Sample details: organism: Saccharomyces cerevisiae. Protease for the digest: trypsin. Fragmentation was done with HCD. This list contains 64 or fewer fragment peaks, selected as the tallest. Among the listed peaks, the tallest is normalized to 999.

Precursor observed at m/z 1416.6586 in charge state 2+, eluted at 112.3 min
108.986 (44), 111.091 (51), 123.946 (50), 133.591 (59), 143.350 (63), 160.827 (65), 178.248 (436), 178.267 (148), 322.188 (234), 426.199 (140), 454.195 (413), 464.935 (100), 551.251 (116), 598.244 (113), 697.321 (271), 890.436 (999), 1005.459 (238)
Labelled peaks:
  890.436 y7
  454.195 b4
  697.321 b7
  1005.459 y8
  322.188 y2
  426.199 a4
  551.251 y4
  598.244 b6
Sequences that fit:
* (pyro)-QENVSGVYLSQFESYIDPEINDFR: 90%
Modifications: cyclisation to pyroglutamate on the N-terminus | Elemental formula: C127H182N30O44 | Theoretical neutral mass: 2831.2926 Da | Error: +3.5 ppm | Cleavages seen: 7 of 23 | Neutral mass: 2831.303 Da | Residues the ladder does not order: Q1-V4, S5-G6, Y8-I16, P18-I20, N21-D22, F23-R24